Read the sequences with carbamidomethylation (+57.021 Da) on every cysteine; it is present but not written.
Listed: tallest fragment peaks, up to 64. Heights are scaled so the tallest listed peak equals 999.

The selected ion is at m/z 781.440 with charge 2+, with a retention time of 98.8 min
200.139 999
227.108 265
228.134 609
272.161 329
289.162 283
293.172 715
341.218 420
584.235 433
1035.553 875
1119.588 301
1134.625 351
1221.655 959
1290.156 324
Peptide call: NLLSVAYK[Lactyl]NVVGGR [speculative, 30%]
Peak annotations:
289.162 y3
1035.553 y9
1134.625 y10
1221.655 y11
228.134 b2
341.218 b3
200.139 a2

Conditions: The sample under study is from Homo sapiens. The study asks whether the sirtuins SIRT1 and SIRT3 remove lysine lactylation (Kla) and which proteins they target. Proteins from wild-type, SIRT1 knockout and SIRT3 knockout HepG2 cells were digested, and lactylated or acetylated peptides were enriched with pan-specific antibodies and quantified. Conditions of this sample: strain: HepG2; material: cells; health: hepatoblastoma; genotype: wild type; extract: lysine lactylation peptide enrichment (pan anti-Kla). Proteolysis: trypsin. Instrument used: Q Exactive HF. Fragmentation used: HCD.